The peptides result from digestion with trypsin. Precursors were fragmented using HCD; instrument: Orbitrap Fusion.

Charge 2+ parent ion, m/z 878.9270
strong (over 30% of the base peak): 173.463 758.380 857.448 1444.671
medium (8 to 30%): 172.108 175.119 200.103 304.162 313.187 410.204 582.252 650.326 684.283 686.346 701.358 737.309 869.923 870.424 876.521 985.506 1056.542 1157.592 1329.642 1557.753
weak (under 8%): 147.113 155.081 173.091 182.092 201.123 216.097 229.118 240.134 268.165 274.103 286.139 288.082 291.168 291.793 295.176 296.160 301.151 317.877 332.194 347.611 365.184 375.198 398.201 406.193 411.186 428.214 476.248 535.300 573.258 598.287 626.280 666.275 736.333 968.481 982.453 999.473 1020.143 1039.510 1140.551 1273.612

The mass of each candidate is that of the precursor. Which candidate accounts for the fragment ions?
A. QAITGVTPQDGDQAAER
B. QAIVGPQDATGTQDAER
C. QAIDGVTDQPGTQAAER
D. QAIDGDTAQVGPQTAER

(D)

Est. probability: 0.99
Fragment assignments: 155.081 internal GP | 172.108 a2 | 173.091 internal TA | 175.119 y1 | 182.092 b2-18 | 200.103 b2 | 201.123 internal ID-28 | 229.118 internal ID | 274.103 internal GDT | 286.139 internal IDG | 288.082 internal DGD | 295.176 b3-18 | 296.160 b3-17 | 301.151 internal TAQ | 304.162 y2 | 313.187 b3 | 375.198 y3 | 398.201 internal PQTA | 410.204 b4-18 | 411.186 b4-17 | 428.214 b4 | 476.248 y4 | 582.252 b6-18 | 684.283 b7-17 | 701.358 y6 | 758.380 y7 | 857.448 y8 | 869.923 precursor-18^2+ | 870.424 precursor-18^2+ M+1 | 968.481 y9-17 | 982.453 b10-17 | 985.506 y9 | 999.473 b10 | 1039.510 y10-17 | 1056.542 y10 | 1157.592 y11 | 1329.642 y13 | 1444.671 y14 | 1557.753 y15